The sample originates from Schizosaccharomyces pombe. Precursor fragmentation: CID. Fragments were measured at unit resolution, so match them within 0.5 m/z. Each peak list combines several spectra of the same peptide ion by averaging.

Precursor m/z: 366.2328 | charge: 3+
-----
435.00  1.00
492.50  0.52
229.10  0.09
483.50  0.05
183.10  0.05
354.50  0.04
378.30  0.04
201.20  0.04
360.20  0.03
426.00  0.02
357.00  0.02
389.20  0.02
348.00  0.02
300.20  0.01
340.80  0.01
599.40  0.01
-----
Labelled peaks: 389.20 = y3 | 599.40 = y5 | 378.30 = y6++ | 435.00 = y7++ | 492.50 = y8++ | 229.10 = b2 | 426.00 = y7-H2O++ | 483.50 = y8-H2O++ | 201.20 = a2
Possible peptides:
1) LDLRPLTIR	very high
Modifications: none
Bond coverage: 5 of 8
Source protein: Uncharacterized protein C19F5.03 (SPBC19F5.03, O60162)
Species: Schizosaccharomyces pombe